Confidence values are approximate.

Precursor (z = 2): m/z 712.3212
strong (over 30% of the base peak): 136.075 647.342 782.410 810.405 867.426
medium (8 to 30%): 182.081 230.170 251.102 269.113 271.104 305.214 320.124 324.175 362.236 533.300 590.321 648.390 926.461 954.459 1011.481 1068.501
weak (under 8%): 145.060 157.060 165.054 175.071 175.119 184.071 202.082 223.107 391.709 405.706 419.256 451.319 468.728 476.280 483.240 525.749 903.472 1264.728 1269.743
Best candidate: (+304.21)-GGGGGGYGSGGSSY
Estimated probability: 99%
Mods: a TMTpro tag on the N-terminus
Molecular formula: C53[13C]7H87N15[15N]2O23
Theoretical neutral mass: 1422.6336 Da
Intensity explained: 78%
Backbone bonds with an ion: 13 of 13
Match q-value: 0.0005
Source protein: Keratin, type II cytoskeletal 1 (KRT1, P04264)
Peptide ends: one end was not made by the enzyme
What each peak is: y1 182.081, y2 269.113, b1 362.236, b2 419.256, b3 476.280, b4 533.300, b5 590.321, b6 647.342, b7 810.405, b8 867.426, b9 954.459, b10 1011.481, b11 1068.501, y2-H2O 251.102, a7 782.410, a9 926.461, internal GS 145.060, internal SS-H2O 157.060, internal SS 175.071, internal GSG-H2O 184.071, internal GSG 202.082, immonium Y 136.075, tag ion 305.214

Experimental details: The sample analysed here came from Mus musculus. Sample conditions: strain: C57BL/6J; genotype: wild type; mixed in run: ages 6, 15, 24 and 30 months. Proteins were digested with trypsin. These spectra were measured on Orbitrap Fusion Lumos.